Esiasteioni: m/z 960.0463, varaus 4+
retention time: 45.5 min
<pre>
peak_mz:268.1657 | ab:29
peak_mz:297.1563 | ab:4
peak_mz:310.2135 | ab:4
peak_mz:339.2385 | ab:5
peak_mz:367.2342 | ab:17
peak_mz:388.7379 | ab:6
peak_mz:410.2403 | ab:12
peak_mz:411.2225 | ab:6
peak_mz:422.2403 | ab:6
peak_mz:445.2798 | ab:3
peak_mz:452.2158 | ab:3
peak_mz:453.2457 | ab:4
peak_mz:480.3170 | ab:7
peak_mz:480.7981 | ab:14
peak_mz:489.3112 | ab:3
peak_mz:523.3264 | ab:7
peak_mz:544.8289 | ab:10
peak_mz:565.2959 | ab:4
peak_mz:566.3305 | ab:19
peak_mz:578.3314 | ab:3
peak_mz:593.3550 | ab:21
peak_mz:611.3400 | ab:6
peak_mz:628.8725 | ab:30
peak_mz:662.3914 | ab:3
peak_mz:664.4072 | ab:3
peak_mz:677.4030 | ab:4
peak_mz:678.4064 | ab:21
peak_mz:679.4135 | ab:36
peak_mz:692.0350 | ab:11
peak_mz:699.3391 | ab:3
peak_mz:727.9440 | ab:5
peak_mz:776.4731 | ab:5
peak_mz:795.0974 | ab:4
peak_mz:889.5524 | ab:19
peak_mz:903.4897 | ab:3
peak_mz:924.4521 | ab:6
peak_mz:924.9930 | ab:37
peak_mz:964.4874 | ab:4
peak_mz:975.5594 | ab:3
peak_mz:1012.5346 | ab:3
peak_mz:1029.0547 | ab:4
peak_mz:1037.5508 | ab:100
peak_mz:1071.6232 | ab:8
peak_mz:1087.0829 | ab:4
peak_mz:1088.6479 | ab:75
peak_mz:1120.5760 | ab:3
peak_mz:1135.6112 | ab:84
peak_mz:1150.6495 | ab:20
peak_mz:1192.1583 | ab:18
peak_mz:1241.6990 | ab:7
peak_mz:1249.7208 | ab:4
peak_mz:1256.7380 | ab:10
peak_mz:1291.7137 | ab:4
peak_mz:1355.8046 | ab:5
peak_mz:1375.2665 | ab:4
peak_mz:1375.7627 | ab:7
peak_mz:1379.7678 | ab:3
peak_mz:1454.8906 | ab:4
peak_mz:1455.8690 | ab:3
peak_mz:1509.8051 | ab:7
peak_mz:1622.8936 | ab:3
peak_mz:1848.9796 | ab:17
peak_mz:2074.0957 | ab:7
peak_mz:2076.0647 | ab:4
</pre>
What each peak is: {"411.2225": "y3", "611.3400": "y5", "1150.6495": "y10", "1249.7208": "y11", "1509.8051": "y13", "1622.8936": "y14", "1848.9796": "y16", "924.9930": "y16++", "2074.0957": "y18", "1037.5508": "y18++", "692.0350": "y18+++", "1087.0829": "y19++", "1135.6112": "y20++", "1192.1583": "y21++", "795.0974": "y21+++", "1241.6990": "y22++", "1375.2665": "y25++", "453.2457": "b4", "566.3305": "b5", "679.4135": "b6", "776.4731": "b7", "889.5524": "b8", "1088.6479": "b10", "1256.7380": "b12", "1355.8046": "b13", "662.3914": "b6-NH3", "1071.6232": "b10-NH3", "268.1657": "int(PAV)", "297.1563": "int(AQP)", "310.2135": "int(VLP)", "367.2342": "int(PAVV)", "410.2403": "int(PLAQ)", "422.2403": "int(PVPQ)", "452.2158": "int(PQPE)", "480.3170": "int(PAVVL)", "565.2959": "int(PQPEI)", "578.3314": "int(PLAQPA)", "699.3391": "int(PEIMEV)", "1375.7627": "y25++ isotope"}
Hits:
#1 LPQNILPLAQPAVVLPVPQPEIMEVPKAKDTVYTK, 0.75
#2 PLQNILPLAQPAVVLPVPQPEIMEVPKAKDTVYTK, 0.25
The order of two neighbouring residues is in doubt.

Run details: The sample originates from Homo sapiens. Note that fragmentation was by HCD.